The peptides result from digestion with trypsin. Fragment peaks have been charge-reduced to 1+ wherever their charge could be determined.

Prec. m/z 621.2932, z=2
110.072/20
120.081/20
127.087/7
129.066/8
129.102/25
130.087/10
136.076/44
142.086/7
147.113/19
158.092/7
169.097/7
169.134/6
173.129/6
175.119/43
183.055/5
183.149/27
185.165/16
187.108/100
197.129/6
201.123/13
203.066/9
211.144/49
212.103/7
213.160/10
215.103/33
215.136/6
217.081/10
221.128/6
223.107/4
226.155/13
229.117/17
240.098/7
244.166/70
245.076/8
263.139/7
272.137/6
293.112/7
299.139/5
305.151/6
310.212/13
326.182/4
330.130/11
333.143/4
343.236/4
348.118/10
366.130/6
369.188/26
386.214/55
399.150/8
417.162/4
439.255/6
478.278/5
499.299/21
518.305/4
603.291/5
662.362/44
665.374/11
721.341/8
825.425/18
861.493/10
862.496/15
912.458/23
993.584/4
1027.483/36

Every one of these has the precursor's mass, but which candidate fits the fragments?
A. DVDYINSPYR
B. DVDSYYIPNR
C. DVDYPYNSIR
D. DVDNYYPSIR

B (DVDSYYIPNR). How many b and y ions match? 5 for A, 10 for B, 5 for C and 5 for D.

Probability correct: 0.99
Ion assignments: 136.076 immonium Y | 158.092 y1-NH3 | 175.119 y1 | 183.149 internal-IP-CO | 187.108 a2 | 203.066 internal-DS | 211.144 internal-IP | 212.103 internal-PN | 215.103 b2 | 272.137 y2-NH3 | 330.130 b3 | 348.118 internal-DSY-H2O | 366.130 internal-DSY | 369.188 y3-NH3 | 386.214 y3 | 399.150 b4-H2O | 417.162 b4 | 499.299 y4 | 662.362 y5 | 825.425 y6 | 912.458 y7 | 1027.483 y8